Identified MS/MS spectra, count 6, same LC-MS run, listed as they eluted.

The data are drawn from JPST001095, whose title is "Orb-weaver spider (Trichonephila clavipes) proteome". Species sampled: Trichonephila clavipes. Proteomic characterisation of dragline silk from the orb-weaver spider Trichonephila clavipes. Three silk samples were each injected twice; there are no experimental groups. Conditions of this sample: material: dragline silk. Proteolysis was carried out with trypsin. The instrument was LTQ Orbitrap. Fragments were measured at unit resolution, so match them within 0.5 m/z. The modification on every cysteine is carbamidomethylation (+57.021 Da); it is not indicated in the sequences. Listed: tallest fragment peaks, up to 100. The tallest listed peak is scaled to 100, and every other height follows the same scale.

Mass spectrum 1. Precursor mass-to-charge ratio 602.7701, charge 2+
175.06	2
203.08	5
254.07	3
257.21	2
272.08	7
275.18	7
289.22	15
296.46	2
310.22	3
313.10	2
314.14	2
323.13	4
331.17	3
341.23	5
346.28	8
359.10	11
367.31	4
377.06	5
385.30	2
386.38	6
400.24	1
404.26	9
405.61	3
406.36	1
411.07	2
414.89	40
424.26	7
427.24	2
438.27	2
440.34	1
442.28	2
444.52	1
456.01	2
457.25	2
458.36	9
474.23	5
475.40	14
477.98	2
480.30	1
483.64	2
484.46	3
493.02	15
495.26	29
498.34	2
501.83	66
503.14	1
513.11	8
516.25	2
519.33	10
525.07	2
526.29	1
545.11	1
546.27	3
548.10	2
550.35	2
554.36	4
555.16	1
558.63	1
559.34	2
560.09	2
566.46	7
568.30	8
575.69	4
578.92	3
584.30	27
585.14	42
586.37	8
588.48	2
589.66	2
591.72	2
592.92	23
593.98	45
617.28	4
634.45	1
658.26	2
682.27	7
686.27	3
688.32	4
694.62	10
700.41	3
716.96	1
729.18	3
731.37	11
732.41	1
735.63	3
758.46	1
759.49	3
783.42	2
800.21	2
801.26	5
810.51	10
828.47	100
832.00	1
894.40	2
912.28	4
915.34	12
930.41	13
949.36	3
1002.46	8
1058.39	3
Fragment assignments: 828.47 (y7), 501.83 (y9++), 593.98 (parent-H2O++), 414.89 (y7++), 930.41 (b9), 915.34 (y8), 359.10 (b4-H2O), 731.37 (y6), 519.33 (y4), 810.51 (y7-H2O), 404.26 (y3), 458.36 (y8++), 1002.46 (y9), 275.18 (y2), 272.08 (b3-H2O), 203.08 (b2), 377.06 (b4), 801.26 (b8), 474.23 (b5), 912.28 (b9-H2O), 617.28 (y5-NH3), 1058.39 (b10), 686.27 (b7), 257.21 (y2-H2O), 732.41 (y6 13C)
ID: SDSSPPDDEKK
How sure: 0.99
Other candidates: n/a
Formula: C48H77N13O23
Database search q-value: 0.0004
From protein: Uncharacterized protein (TNCV_844411, A0A8X7BLG6)
Protein positions: 1193-1203
Neutral mass: 1203.526 Da
Residues whose order the peaks leave open: S1-D2, P6-D7

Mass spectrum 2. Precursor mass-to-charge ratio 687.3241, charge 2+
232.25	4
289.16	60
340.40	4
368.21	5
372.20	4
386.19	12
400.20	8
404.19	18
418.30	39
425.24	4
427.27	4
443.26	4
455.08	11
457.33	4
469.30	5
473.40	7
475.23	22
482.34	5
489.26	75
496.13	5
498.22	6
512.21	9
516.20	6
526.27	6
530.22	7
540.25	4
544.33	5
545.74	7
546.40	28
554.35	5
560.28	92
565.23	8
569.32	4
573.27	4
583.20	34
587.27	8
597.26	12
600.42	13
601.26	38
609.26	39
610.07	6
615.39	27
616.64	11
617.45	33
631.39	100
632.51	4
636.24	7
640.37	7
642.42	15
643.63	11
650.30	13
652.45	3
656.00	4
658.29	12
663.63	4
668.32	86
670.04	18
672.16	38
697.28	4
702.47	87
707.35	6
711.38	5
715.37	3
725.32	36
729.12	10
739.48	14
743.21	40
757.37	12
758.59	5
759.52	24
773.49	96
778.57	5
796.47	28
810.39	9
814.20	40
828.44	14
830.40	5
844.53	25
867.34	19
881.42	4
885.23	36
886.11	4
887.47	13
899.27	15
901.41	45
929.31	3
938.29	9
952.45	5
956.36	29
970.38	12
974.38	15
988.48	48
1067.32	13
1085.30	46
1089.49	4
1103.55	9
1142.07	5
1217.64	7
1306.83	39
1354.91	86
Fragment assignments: 631.39 (y7), 773.49 (y9), 560.28 (y6), 702.47 (y8), 489.26 (y5), 289.16 (y3), 988.48 (y12), 1085.30 (b14), 901.41 (y11), 743.21 (b10), 814.20 (b11), 609.26 (y15++), 418.30 (y4), 601.26 (b8), 672.16 (b9), 885.23 (b12), 725.32 (b10-H2O), 583.20 (b8-H2O), 956.36 (b13), 796.47 (b11-H2O), 844.53 (y10), 867.34 (b12-H2O), 970.38 (y12-H2O), 386.19 (b5), 455.08 (b6-H2O), 512.21 (b7-H2O), 1103.55 (y13), 938.29 (b13-H2O), 400.20 (y4-H2O), 530.22 (b7), 1217.64 (y15), 368.21 (b5-H2O), 886.11 (b12 13C), 573.27 (a8), 632.51 (y7 13C), 232.25 (y2), 715.37 (a10)
ID: GVGGDSGAAAAAAEGGR
How sure: 0.99
Other candidates: n/a
Formula: C53H88N20O23
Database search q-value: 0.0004
From protein: Major ampullate spidroin 3C variant 1 (MaSp3C1, A0A8X7BMM6)
Protein positions: 1605-1621
Neutral mass: 1372.634 Da
Residues whose order the peaks leave open: G1-V2, G16-R17

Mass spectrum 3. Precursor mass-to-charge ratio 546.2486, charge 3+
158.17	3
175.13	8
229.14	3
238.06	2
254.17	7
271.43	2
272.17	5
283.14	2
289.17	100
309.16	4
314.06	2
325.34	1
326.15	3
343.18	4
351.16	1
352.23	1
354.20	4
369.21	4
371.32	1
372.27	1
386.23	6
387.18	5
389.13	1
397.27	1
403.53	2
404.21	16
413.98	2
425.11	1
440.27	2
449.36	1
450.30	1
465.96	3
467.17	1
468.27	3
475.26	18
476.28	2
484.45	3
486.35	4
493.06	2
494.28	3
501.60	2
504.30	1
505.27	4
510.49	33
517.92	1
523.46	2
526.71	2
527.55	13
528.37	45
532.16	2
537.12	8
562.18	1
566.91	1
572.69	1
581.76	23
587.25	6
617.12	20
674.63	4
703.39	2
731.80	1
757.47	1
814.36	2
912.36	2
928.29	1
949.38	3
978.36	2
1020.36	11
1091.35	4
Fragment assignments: 289.17 (y3), 510.49 (b13++), 581.76 (b15++), 617.12 (b16++ or y7), 475.26 (y5), 404.21 (y4), 1020.36 (b13), 537.12 (b14-H2O++), 175.13 (y1), 386.23 (y4-H2O), 272.17 (y3-NH3), 1091.35 (b14), 505.27 (b6), 309.16 (y7++), 949.38 (b12), 158.17 (y1-NH3), 476.28 (y5 13C)
ID: GGYGGLGGGSDAAAAADGGR
How sure: 0.90
Other candidates: n/a
Formula: C65H101N23O27
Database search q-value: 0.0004
Neutral mass: 1635.724 Da
Residues whose order the peaks leave open: G1-L6, G7-A12

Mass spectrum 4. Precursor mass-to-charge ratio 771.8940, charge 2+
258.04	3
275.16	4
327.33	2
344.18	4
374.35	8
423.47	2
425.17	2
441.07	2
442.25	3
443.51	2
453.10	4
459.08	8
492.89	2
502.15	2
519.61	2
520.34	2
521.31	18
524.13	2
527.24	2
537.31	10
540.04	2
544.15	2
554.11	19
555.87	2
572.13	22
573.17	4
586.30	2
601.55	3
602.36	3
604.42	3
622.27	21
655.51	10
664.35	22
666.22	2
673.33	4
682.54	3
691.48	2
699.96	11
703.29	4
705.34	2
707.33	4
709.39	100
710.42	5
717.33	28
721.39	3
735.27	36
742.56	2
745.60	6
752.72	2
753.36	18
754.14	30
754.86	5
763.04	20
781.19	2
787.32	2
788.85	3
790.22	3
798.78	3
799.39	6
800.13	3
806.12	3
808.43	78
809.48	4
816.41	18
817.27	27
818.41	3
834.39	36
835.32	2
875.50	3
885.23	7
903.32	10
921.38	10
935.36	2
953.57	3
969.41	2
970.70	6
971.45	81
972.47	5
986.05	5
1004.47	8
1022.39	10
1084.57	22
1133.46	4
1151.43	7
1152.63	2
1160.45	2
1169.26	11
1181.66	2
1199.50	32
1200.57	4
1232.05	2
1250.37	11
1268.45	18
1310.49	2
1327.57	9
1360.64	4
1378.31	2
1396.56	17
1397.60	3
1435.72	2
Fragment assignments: 709.39 (y6), 971.45 (y8), 808.43 (y7), 834.39 (b7), 735.27 (b6), 1199.50 (y10), 717.33 (b6-H2O), 817.27 (b7-NH3), 572.13 (b5), 1084.57 (y9), 664.35 (y11++), 622.27 (y5), 763.04 (parent-H2O++), 554.11 (b5-H2O), 521.31 (y4), 816.41 (b7-H2O), 1268.45 (b11), 1396.56 (b12), 1169.26 (b10), 1250.37 (b11-H2O), 921.38 (b8), 903.32 (b8-H2O), 655.51 (y11-H2O++), 1022.39 (b9), 1327.57 (y11), 1004.47 (b9-H2O), 374.35 (y3), 459.08 (b4), 1151.43 (b10-H2O), 972.47 (y8 13C), 710.42 (y6 13C), 809.48 (y7 13C), 344.18 (b3), 1200.57 (y10 13C), 275.16 (y2), 707.33 (a6), 573.17 (b5 13C), 953.57 (y8-H2O), 604.42 (y5-H2O), 258.04 (y2-NH3), 721.39 (y12++), 1397.60 (b12 13C), 818.41 (b7-NH3 13C), 442.25 (b4-NH3), 835.32 (b7 13C)
ID: TNQDLYVSTFVQK
How sure: 0.99
Other candidates: n/a
Formula: C69H107N17O23
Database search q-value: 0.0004
From protein: Uncharacterized protein (NCL1_32900, A0A8X6T4H3)
Protein positions: 52-64
Neutral mass: 1541.773 Da
Residues whose order the peaks leave open: none

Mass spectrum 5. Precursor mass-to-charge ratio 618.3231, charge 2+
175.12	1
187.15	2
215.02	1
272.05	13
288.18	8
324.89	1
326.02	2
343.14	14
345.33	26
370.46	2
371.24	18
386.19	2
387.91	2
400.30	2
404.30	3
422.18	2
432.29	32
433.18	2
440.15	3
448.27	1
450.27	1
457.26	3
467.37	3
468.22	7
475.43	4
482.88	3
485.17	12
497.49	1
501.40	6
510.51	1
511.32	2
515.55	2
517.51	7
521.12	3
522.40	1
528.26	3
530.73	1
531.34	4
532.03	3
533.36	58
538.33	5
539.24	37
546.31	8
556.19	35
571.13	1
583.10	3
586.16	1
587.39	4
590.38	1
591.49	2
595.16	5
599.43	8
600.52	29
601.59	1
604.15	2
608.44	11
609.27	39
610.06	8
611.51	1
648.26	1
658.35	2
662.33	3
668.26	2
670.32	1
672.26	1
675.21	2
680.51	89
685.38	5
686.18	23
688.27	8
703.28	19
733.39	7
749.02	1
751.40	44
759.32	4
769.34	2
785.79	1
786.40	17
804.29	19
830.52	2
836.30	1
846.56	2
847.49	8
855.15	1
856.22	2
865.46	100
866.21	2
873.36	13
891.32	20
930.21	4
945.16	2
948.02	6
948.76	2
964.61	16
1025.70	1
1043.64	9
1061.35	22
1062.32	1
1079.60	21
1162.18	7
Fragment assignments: 865.46 (y8), 680.51 (y6), 533.36 (y5), 751.40 (y7), 609.27 (parent-H2O++), 539.24 (b6-NH3), 556.19 (b6), 432.29 (y4), 345.33 (y3), 686.18 (b7-NH3), 1061.35 (b11), 1079.60 (y10), 891.32 (b9), 804.29 (b8), 703.28 (b7), 371.24 (b4), 786.40 (b8-H2O), 964.61 (y9), 343.14 (a4), 873.36 (b9-H2O), 272.05 (b3), 485.17 (b5), 1043.64 (b11-H2O), 288.18 (y2), 847.49 (y8-H2O), 733.39 (y7-H2O), 468.22 (b5-NH3), 538.33 (b6-H2O), 685.38 (b7-H2O), 482.88 (y9++), 662.33 (y6-H2O), 467.37 (b5-H2O), 528.26 (a6), 457.26 (a5), 433.18 (y4 13C), 1062.32 (b11 13C)
ID: GVDVNAFTSGLR
How sure: 0.99
Other candidates: n/a
Formula: C53H86N16O18
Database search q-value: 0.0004
From protein: Aciniform spidroin 1A variant 1 (AcSp1A1, A0A8X6WHC4)
Protein positions: 6744-6755
Neutral mass: 1234.632 Da
Residues whose order the peaks leave open: G1-V2

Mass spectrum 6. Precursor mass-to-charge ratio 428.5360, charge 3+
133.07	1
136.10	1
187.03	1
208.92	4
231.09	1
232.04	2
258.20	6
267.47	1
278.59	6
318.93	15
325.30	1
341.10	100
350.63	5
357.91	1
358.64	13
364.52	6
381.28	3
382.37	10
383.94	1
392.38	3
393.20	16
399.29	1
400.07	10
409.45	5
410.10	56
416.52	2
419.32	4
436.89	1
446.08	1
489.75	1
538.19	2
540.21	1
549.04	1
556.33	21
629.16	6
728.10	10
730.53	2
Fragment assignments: 556.33 (y4), 393.20 (y3), 728.10 (b7), 278.59 (y4++), 629.16 (b6), 364.52 (b7++), 381.28 (b4-H2O)
ID: ADLVDDVYSMR
How sure: 0.99
Other candidates: n/a
Formula: C54H86N14O20S
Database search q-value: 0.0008
Neutral mass: 1282.586 Da
Residues whose order the peaks leave open: A1-D6, S9-R11